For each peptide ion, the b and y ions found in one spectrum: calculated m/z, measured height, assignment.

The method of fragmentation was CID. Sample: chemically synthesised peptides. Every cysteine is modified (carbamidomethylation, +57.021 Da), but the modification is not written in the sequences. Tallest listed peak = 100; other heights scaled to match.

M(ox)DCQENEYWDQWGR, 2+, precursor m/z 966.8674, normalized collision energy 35
418.220  33.0 y3
423.100  8.0 b3
546.278  36.0 y4
551.159  8.0 b4
661.305  92.0 y5
680.201  17.0 b5
794.244  11.0 b6
835.836  21.0 y12^2+
847.385  100.0 y6
893.350  3.0 y13^2+
923.287  33.0 b7
1010.448  90.0 y7
1086.350  27.0 b8
1139.490  34.0 y8
1253.533  52.0 y9
1272.430  29.0 b9
1382.576  29.0 y10
1387.457  21.0 b10
1510.635  14.0 y11
1515.515  18.0 b11
1670.665  4.0 y12
1701.594  22.0 b12
1758.616  5.0 b13

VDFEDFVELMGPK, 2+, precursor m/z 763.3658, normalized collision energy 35
244.166  3.0 y2
301.187  36.0 y3
362.171  9.0 b3
432.228  22.0 y4
491.214  15.0 b4
545.312  50.0 y5
582.784  7.0 y10^2+
606.241  24.0 b5
656.318  79.0 y11^2+
674.354  100.0 y6
713.832  5.0 y12^2+
753.309  41.0 b6
773.423  70.0 y7
852.377  43.0 b7
920.491  57.0 y8
981.420  24.0 b8
1035.518  92.0 y9
1094.504  20.0 b9
1164.561  32.0 y10
1225.545  47.0 b10
1282.566  10.0 b11
1311.629  23.0 y11
1379.619  2.0 b12
1426.656  4.0 y12

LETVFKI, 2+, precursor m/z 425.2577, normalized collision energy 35
132.102  9.0 y1
243.134  61.0 b2
260.197  6.0 y2
304.194  3.0 y5^2+
344.182  6.0 b3
359.710  13.0 b6^2+
407.265  56.0 y3
443.250  7.0 b4
506.334  7.0 y4
590.318  9.0 b5
607.381  100.0 y5
718.413  30.0 b6
736.424  5.0 y6

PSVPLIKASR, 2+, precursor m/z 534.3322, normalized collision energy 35
175.119  2.0 y1
185.092  4.0 b2
262.151  1.0 y2
284.160  8.0 b3
333.188  4.0 y3
344.229  1.0 y6^2+
392.756  38.0 y7^2+
442.290  17.0 y8^2+
461.283  9.0 y4
485.806  6.0 y9^2+
494.297  1.0 b5
574.367  6.0 y5
607.381  3.0 b6
687.451  5.0 y6
735.476  2.0 b7
784.504  100.0 y7
883.572  4.0 y8
893.545  2.0 b9
970.604  9.0 y9

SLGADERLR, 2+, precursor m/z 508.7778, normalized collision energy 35
175.119  36.5 y1
201.123  28.8 b2
258.145  25.0 b3
288.203  32.7 y2
329.182  7.7 b4
344.690  15.4 y5^2+
380.209  13.5 y6^2+
408.720  100.0 y7^2+
444.304  82.7 y3
465.262  26.9 y8^2+
573.347  92.3 y4
688.374  17.3 y5
729.353  26.9 b7
759.411  5.8 y6
816.432  23.1 y7
842.437  44.2 b8

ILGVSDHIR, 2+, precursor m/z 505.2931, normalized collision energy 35
175.119  4.0 y1
227.175  18.0 b2
270.648  4.0 y4^2+
284.197  12.0 b3
288.203  3.0 y2
314.164  2.0 y5^2+
363.698  2.0 y6^2+
383.265  9.0 b4
392.209  67.0 y7^2+
425.262  8.0 y3
448.751  36.0 y8^2+
540.289  6.0 y4
585.324  2.0 b6
627.321  55.0 y5
722.383  3.0 b7
726.389  6.0 y6
783.411  100.0 y7
835.467  4.0 b8
896.495  7.0 y8

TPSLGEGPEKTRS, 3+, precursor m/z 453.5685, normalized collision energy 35
199.108  15.5 b2
359.198  2.8 y6^2+
363.199  5.6 y3
387.709  33.8 y7^2+
399.224  2.8 b4
480.741  43.7 y9^2+
491.294  2.8 y4
537.283  19.7 y10^2+
549.277  2.8 b11^2+
580.799  100.0 y11^2+
585.288  7.0 b6
620.336  2.8 y5
627.328  7.0 b12^2+
629.325  14.1 y12^2+
774.410  2.8 y7

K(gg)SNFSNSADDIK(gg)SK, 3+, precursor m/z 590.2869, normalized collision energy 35
234.145  13.0 y2
295.187  5.0 y4^2+
296.148  1.0 b4^2+
330.177  8.0 b2
339.664  3.0 b5^2+
352.701  4.0 y5^2+
396.685  5.0 b6^2+
410.214  12.0 y6^2+
440.201  25.0 b7^2+
444.220  15.0 b3
445.733  12.0 y7^2+
475.720  10.0 b8^2+
476.283  67.0 y3
489.249  25.0 y8^2+
533.233  24.0 b9^2+
546.270  21.0 y9^2+
647.289  10.0 b11^2+
663.320  4.0 y11^2+
678.321  18.0 b5
704.394  38.0 y5
720.342  9.0 y12^2+
763.858  7.0 y13^2+
768.358  19.0 b12^2+
792.363  17.0 b6
811.874  10.0 b13^2+
819.421  100.0 y6
879.396  9.0 b7
890.458  29.0 y7
950.433  4.0 b8
977.490  14.0 y8
1065.460  2.0 b9
1091.533  3.0 y9
1180.487  3.0 b10
1293.571  2.0 b11